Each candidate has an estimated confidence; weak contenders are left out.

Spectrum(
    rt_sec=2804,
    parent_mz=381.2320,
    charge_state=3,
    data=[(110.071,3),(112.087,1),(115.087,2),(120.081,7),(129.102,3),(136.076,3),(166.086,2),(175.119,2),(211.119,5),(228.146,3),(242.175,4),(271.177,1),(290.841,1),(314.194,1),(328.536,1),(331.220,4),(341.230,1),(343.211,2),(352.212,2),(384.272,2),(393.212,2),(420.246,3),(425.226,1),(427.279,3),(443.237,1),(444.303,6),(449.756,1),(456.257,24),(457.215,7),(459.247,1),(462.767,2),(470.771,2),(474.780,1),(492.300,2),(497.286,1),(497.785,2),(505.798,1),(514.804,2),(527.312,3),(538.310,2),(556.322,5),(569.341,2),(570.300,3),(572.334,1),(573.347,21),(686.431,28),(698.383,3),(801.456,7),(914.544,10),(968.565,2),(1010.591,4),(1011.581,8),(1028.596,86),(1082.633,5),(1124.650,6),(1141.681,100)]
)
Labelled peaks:
| m/z | ion |
|---|---|
| 444.30 | y3 |
| 573.35 | y4 |
| 686.43 | y5 |
| 801.46 | y6 |
| 914.54 | y7 |
| 228.15 | b2 |
| 341.23 | b3 |
| 456.26 | b4 |
| 569.34 | b5 |
| 698.38 | b6 |
| 1010.59 | b8 |
| 505.80 | b8++ |
| 271.18 | y2-NH3 |
| 427.28 | y3-NH3 |
| 556.32 | y4-NH3 |
| 527.31 | y8-NH3++ |
| 211.12 | b2-NH3 |
| 497.29 | b8-NH3++ |
| 1141.68 | parent |
| 112.09 | immonium R-NH3 |
Proposed sequence: ARIDLERRI (prob. 99%)
Mods: none
Molecular formula: C48H88N18O14
Error: +1.3 ppm
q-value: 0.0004
Source protein: Desmin (DES, P17661)
Location: 221-229
Taxon: Homo sapiens
Measured neutral mass: 1140.674 Da
Order not shown by the fragments: A1-R2

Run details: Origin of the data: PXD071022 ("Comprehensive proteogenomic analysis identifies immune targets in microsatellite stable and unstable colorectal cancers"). Species sampled: Homo sapiens. The sample: material: primary tumor tissue (colon); clinical group: colorectal adenocarcinoma; extract: HLA class I peptides (W6/32 immunoprecipitation). The peptides were measured without protease digestion. The experiment used Orbitrap Ascend as its mass spectrometer.